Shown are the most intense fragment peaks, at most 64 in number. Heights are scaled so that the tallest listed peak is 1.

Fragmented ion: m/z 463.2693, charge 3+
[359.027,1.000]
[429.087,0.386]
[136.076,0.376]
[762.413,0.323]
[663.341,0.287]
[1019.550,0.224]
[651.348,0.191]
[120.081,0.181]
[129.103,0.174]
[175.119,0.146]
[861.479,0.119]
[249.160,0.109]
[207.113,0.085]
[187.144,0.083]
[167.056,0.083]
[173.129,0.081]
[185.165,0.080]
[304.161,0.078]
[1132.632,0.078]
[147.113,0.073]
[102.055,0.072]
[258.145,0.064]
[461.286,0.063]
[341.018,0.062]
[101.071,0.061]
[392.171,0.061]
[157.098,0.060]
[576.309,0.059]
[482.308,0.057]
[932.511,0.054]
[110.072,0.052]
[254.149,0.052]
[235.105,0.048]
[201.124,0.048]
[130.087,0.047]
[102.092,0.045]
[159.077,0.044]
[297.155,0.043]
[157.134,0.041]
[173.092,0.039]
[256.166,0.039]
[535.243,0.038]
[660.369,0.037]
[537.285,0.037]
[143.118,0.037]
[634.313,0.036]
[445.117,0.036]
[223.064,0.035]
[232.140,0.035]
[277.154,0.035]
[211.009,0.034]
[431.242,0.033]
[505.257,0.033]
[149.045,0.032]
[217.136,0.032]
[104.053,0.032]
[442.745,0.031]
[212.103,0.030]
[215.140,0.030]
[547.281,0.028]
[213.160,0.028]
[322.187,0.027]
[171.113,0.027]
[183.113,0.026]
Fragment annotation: y1 +K 147.113; y4 +ASR 461.286; y5 +D 576.309; y6 +S 663.341; y7 +V 762.413; y8 +V 861.479; y8²⁺ 431.242; y9 +A 932.511; y10 +S 1019.550; y11 +I 1132.632; b2 +VG 157.098; b3 +V 256.166; y1-NH3 130.087; a2 129.103; int. SAV 258.145
Candidate: VGVISAVVSDASRK
Match confidence: 99%
PTMs: none
Calculated monoisotopic mass: 1386.7831 Da
Error: +2.2 ppm
Explained intensity: 28%
Backbone bonds with an ion: 10 of 13
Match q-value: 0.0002
Source protein: Aspartate aminotransferase (Tb10.70.3710, Q38BN3)
Neutral mass: 1386.786 Da
Order not fixed by the main ion series: V1-G2, A11-R13

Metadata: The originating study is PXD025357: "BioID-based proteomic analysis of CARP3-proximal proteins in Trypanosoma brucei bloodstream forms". The origin of the sample is Trypanosoma brucei. Recorded for this sample: material: cells; time: bloodstream form. Cleavage enzyme: trypsin. Tandem mass spectra were obtained on Q Exactive. The peak lists were processed by MaxQuant, which moves fragments of known charge to their 1+ m/z.